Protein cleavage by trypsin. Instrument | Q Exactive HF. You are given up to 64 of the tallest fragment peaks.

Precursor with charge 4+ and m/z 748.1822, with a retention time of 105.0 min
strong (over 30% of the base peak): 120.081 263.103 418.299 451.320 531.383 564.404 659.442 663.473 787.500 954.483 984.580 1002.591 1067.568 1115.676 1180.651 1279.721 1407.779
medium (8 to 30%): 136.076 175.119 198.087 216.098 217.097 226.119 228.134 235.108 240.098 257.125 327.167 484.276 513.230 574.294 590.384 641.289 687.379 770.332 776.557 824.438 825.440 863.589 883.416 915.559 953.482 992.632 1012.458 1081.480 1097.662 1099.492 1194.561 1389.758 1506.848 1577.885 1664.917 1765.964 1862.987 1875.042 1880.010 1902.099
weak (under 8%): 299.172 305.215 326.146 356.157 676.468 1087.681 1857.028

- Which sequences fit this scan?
  #1 [TMTpro]-LLQQQSLPQTGEQELESLVLK[TMTpro], probability 99%

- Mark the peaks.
  - 198.09: int QS-H2O
- 216.10: int QS
- 226.12: int PQ
- 257.13: int QQ
- 305.22: whole tag
- 327.17: int PQT
- 418.30: b1
- 451.32: y1
- 513.23: int PQTGE
- 531.38: b2
- 564.40: y2
- 641.29: int PQTGEQ
- 659.44: b3
- 663.47: y3
- 776.56: y4
- 787.50: b4
- 863.59: y5
- 915.56: b5
- 984.58: b6-H2O
- 992.63: y6
- 1002.59: b6
- 1087.68: a7
- 1097.66: b7-H2O
- 1115.68: b7
- 1857.03: y14-H2O
- 1875.04: y14

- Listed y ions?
  y1, y2, y3, y4, y5, y6 and y14.